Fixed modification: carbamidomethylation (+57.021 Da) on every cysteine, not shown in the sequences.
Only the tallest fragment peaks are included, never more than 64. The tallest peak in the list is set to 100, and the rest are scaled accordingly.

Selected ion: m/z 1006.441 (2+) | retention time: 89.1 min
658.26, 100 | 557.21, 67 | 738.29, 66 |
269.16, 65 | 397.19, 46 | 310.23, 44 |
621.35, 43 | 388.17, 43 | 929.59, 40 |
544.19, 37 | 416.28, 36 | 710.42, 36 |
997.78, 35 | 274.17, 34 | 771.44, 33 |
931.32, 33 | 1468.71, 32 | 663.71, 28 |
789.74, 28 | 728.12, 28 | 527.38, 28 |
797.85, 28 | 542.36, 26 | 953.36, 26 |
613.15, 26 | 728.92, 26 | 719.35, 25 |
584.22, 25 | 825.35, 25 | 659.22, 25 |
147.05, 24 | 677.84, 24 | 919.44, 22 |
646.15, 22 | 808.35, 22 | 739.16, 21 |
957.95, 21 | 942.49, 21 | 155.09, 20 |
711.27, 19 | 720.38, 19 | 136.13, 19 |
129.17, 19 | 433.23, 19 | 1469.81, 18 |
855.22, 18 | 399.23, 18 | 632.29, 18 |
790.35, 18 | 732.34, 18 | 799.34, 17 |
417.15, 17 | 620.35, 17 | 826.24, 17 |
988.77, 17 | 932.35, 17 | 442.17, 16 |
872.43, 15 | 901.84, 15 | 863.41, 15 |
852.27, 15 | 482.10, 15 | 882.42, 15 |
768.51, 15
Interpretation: PGNFQGHSGAQCITCSYK [99%]
Modifications: only the fixed ones
Molecular formula: C84H126N26O28S2
Bond coverage: 16 of 17
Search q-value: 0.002
Protein match: FACT complex subunit SSRP1 (Ssrp1, Q08943)
Position in protein: 329-346
Species: Mus musculus
Precursor neutral mass: 2010.867 Da
Assignments:
y1-H2O 129.17
Y immonium 136.13
y1 147.05
b2 155.09
b3 269.16
y2 310.23
a4 388.17
y3 397.19
b4-NH3 399.23
b4 416.28
b5 544.19
y4 557.21
b6-NH3 584.22
b12 2+ 621.35
y5 658.26
y5 M+1 659.22
b13 2+ 677.84
b7 738.29
b7 M+1 739.16
y6 771.44
y14 2+ or b15-H2O 2+ 799.34
b8-NH3 808.35
b8 825.35
y15 2+ 872.43
b9 882.42
y16 2+ 929.59
y7 931.32
y7 M+1 932.35
b10 953.36
y17 2+ 957.95
prec-H2O 2+ 997.78
y13 1468.71
y13 M+1 1469.81

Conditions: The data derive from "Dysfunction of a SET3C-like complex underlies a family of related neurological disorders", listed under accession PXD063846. Material from Mus musculus was analysed. Proteins were proteolysed with trypsin. For these spectra the fragmentation method was HCD. Fragment m/z values are accurate only to about 0.5.